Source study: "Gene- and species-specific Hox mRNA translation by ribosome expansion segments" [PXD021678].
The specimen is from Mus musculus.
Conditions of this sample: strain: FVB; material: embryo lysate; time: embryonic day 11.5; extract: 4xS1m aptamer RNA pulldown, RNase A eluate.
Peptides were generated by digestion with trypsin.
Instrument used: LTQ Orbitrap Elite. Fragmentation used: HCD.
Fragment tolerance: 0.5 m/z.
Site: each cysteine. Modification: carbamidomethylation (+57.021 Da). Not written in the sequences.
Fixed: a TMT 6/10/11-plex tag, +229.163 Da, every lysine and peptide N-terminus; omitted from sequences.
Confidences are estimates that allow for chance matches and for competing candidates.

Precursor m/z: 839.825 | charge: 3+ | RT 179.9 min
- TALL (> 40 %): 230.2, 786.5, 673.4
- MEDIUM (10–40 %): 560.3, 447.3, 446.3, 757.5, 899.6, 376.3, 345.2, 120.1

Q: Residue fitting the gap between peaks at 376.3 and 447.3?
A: A residue mass of 71.0, that of alanine (A), matches the observed gap of 71.0.

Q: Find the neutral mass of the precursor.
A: With 1.00728 as the proton mass, (m/z − 1.00728) × 3 = 2516.453 Da.

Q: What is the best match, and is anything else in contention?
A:
1. DTNLLILFKEDYFAK, 99%

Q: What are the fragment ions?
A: 120.1 immonium F, 345.2 b1, 376.3 y1, 446.3 b2, 447.3 y2, 560.3 b3, 673.4 b4, 757.5 y4, 786.5 b5, 899.6 b6

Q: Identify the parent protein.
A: Lupus La protein homolog (Ssb, P32067), residues 177 to 191.

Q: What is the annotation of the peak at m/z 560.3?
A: mz=560.3; ion=b3; description=the first 3 residues (DTN), charge 1+

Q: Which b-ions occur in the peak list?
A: b1, b2, b3, b4, b5 and b6.

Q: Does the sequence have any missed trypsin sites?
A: 1 left uncut: after K9.